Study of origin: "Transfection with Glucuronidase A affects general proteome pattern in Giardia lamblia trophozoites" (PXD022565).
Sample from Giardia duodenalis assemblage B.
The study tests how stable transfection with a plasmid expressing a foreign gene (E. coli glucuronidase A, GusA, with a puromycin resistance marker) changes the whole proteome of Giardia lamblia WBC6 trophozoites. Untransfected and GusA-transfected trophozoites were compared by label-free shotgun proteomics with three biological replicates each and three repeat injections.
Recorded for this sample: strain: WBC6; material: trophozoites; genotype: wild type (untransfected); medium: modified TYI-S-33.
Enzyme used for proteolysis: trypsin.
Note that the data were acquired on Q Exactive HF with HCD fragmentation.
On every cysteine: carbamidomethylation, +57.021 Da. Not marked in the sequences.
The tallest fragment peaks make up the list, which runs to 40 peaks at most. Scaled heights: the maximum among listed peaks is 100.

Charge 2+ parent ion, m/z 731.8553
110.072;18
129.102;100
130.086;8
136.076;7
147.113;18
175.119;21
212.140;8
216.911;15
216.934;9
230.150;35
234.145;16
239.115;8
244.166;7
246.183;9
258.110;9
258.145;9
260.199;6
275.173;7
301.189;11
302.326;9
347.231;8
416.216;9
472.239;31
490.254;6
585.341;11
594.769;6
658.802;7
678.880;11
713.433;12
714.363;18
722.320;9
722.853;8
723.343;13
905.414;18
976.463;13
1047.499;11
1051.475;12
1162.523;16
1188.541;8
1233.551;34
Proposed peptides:
- TKADAAGDQEELSK [very high, 99%]
Modified residues: none | Precursor mass error: +0.9 ppm | Share of listed intensity explained: 58% | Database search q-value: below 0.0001 | Order taken from the database: T1-K2, G7-E11
Peak identities:
y1-18	129.102
b2	230.150
y12	1233.551
y8	905.414
y1	147.113
y2	234.145
y11	1162.523
precursor-17(2+)	723.343
y9	976.463
b3	301.189
y10	1047.499
b4	416.216
internal ADA	258.110
precursor-18(2+)	722.853
y3	347.231
b2-18	212.140
y1-17	130.086
b13(2+)	658.802